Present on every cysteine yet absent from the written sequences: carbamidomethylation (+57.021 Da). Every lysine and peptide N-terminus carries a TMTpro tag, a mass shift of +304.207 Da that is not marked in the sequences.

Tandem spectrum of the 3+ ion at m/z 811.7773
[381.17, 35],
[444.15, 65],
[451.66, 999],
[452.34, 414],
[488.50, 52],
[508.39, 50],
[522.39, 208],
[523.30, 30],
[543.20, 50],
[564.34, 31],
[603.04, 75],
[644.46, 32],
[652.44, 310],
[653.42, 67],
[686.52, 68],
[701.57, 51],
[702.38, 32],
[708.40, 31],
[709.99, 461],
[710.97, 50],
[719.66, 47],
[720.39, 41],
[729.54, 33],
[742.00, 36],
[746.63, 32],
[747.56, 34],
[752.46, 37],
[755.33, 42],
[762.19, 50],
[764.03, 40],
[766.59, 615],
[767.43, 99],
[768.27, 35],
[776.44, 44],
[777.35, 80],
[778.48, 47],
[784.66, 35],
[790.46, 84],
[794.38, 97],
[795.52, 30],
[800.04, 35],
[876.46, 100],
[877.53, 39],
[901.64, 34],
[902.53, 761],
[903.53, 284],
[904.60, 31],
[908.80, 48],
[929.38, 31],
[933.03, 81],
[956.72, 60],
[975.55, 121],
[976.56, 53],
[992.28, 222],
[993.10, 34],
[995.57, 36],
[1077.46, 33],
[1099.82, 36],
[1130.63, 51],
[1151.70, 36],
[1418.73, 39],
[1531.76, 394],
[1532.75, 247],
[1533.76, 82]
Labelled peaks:
y2 +AK: 522.39
y3 +W: 708.40
y5 +PP: 902.53
y5(2+): 451.66
y6(2+) +L: 508.39
y7 +D: 1130.63
b4: 777.35
b5 +V: 876.46
b6 +V: 975.55
b8(2+) +ND: 603.04
b9(2+) +V: 652.44
b10 +D: 1418.73
b10(2+): 709.99
b11 +L: 1531.76
b11(2+): 766.59
b14(2+) +PPW: 956.72
b15(2+) +A: 992.28
y2+i: 523.30
b4+i: 778.48
b5+i: 877.53
y5+i: 903.53
b6+i: 976.56
b11+i: 1532.75
Leading candidate: EDEVVVNDVDLPPWAK
Confidence: very strong, 99%
Alternatives: none found
Modified residues: only the fixed ones; Chemical formula: C98[13C]14H175N21[15N]4O34; Theoretical neutral mass: 2432.3084 Da; Precursor mass error: +0.7 ppm; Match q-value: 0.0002; Organism: Homo sapiens; Neutral mass: 2432.310 Da; Residues whose order the peaks leave open: E1-V4, N7-D8

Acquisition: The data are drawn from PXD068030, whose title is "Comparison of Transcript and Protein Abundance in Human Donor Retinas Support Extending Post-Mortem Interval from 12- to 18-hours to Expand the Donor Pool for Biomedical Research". The biological source of the sample is Homo sapiens. Sample conditions: material: retina (macular punch inferior to fovea); mixed in multiplex: post-mortem interval 12 h and 18 h, 7 donors; fraction: high pH fraction 21% acetonitrile. Enzymatic digestion was performed using trypsin. Instrument: Orbitrap Eclipse (fragmentation by CID). Expect fragment mass errors of up to 0.5 m/z.